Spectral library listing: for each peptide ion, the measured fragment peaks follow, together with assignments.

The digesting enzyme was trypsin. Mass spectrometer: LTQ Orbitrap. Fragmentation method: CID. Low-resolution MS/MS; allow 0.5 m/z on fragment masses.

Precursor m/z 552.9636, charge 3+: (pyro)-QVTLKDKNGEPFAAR
187.08/8
245.22/8
281.15/40 = y5++
281.84/16
301.20/10
312.16/19 = b3
317.33/11 = y3
379.30/8
397.12/8 = a4
407.30/9 = b4-H2O
423.67/8
425.25/20 = b4
426.49/14
435.39/12
443.83/22
447.02/17
455.59/9
464.33/28 = y4
477.47/11
483.13/16 = y13+++
486.91/12
490.83/11
495.66/14 = y9++
521.91/9
526.24/9
527.14/13
531.28/31
532.65/8
535.10/24
535.85/12
540.25/72 = b10-H2O++ or b10-NH3++
540.97/20
541.58/32
543.42/18
544.40/41
545.16/18
561.39/100 = y5
562.53/34 = y5 13C
608.62/18
615.31/9
616.84/25 = y11++
617.48/15
637.25/21
638.24/8
650.60/10
654.47/11
655.38/27
668.44/14 = b6
671.55/20
672.48/60
673.44/18
685.46/8
690.44/10 = y6
707.20/8
729.64/8
744.76/14
747.33/26 = y7
748.45/9 = y7 13C
785.59/11
796.59/12 = b7
797.55/8 = b7 13C
861.50/8 = y8
1096.68/16 = b10
1097.75/13 = b10 13C
Probability correct: 0.99

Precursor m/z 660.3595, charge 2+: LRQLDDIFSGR
253.27/6 = b2-NH3
270.35/5 = b2
466.31/11 = y4
478.52/4
495.50/6
511.81/7
528.68/5
558.37/5
559.21/7
561.31/5 = y5-H2O
575.47/4
579.45/100 = y5
580.46/19 = y5 13C
586.61/6
594.18/9
595.26/5
598.59/5
609.16/5
626.46/90 = b5
627.44/17 = b5 13C
629.33/7
636.40/6
638.79/12
639.62/6
641.29/5
642.40/7
643.35/16
644.72/7
645.79/7
647.70/16
650.64/5
651.75/19 = parent-H2O++
676.57/5
694.44/70 = y6
695.49/19 = y6 13C
731.70/4
741.53/95 = b6
742.41/28 = b6 13C
743.01/15
781.94/19
798.31/6
799.18/4
806.53/7
807.41/5
809.40/13 = y7
820.43/6
825.96/8
826.69/5
834.74/11
854.57/8 = b7
861.90/8
862.79/10
871.37/5
889.42/7
890.60/5
897.06/18
897.79/12
906.39/18
907.12/14
922.58/5 = y8
1001.66/5 = b8
1032.61/6 = y9-H2O
1033.62/8 = y9-NH3
1050.52/9 = y9
Probability correct: 0.99

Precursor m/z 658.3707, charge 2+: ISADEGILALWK
243.44/16
254.25/13 = b3-H2O
333.32/25 = y2
384.49/15
397.20/23
424.45/16
436.31/20
442.21/17
446.37/18 = y3
455.59/16
498.54/13
507.93/15
509.06/26
515.16/20
517.46/59 = y4
521.72/13
532.93/14
574.54/28
584.27/12
630.60/85 = y5
631.62/13 = y5 13C
634.57/16
639.43/23
640.32/20
646.04/32
668.02/27
668.71/30
676.54/55
698.69/14
713.62/26
725.08/14
726.75/28
737.83/33
739.59/16
743.87/55 = y6
748.85/13
759.47/42
778.46/55
795.49/44
799.36/30 = b8
800.61/100 = y7
801.62/18 = y7 13C
816.54/36
825.79/15
837.18/13
843.66/43
846.16/15
852.51/27 = b9-H2O
868.70/31
871.12/14
906.47/24
913.72/15
928.96/26
929.88/13
935.99/20
938.40/17
965.96/28
983.57/24 = b10
984.38/18 = b10 13C
1045.87/15
1115.63/38 = y10
1166.40/23
1170.68/28
1202.43/30 = y11
Probability correct: 0.99